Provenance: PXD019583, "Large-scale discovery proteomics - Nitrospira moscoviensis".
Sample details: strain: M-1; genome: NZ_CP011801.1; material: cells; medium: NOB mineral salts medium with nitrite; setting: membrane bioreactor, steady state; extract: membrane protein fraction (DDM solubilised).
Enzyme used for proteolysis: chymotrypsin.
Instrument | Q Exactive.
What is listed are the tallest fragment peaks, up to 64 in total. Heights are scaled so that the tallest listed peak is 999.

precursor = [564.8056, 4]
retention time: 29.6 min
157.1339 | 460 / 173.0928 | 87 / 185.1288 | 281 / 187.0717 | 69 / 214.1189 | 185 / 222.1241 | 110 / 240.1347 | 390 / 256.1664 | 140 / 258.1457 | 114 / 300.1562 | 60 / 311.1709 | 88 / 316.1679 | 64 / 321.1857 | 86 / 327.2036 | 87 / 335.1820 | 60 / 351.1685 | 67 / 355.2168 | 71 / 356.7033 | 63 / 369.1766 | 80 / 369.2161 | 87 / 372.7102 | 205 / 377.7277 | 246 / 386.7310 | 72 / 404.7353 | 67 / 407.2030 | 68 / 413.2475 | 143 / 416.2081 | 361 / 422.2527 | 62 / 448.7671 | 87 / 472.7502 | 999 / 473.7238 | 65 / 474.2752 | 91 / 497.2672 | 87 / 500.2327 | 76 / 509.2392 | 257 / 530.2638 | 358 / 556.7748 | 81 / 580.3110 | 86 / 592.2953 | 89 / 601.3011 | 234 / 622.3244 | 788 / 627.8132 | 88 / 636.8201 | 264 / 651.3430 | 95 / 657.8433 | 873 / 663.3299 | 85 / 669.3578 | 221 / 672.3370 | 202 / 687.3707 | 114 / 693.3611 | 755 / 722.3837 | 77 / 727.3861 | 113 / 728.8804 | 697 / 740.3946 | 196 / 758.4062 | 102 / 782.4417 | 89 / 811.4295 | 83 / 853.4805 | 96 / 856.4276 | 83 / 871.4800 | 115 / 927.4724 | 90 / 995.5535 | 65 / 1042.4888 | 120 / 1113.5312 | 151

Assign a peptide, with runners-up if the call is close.
- EKEKTAIAAALADAENRARDL, probability 99%

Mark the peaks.
157.1339 = internal AI-CO, 173.0928 = internal TA, 185.1288 = internal AI, 187.0717 = internal AD, 214.1189 = internal AAA, 240.1347 = b(2)-H2O, 256.1664 = internal AIA, 258.1457 = b(2), 300.1562 = b(5)-NH3^2, 327.2036 = internal AIAA, 335.1820 = b(6)-H2O^2, 369.1766 = b(3)-H2O, 372.7102 = y(6)^2, 472.7502 = y(8)^2, 530.2638 = y(9)^2, 556.7748 = y(10)-H2O^2, 622.3244 = y(11)^2, 657.8433 = y(12)^2, 669.3578 = b(6)-H2O, 687.3707 = b(6), 693.3611 = y(13)^2, 727.3861 = y(6)-NH3, 728.8804 = y(14)^2, 782.4417 = b(7)-H2O, 853.4805 = b(8)-H2O, 856.4276 = y(7)-NH3, 995.5535 = b(10)-H2O, 1042.4888 = y(9)-NH3, 1113.5312 = y(10)-NH3

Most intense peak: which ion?
That peak, m/z 472.7502, is y(8)^2: the last 8 residues (AENRARDL), charge 2+.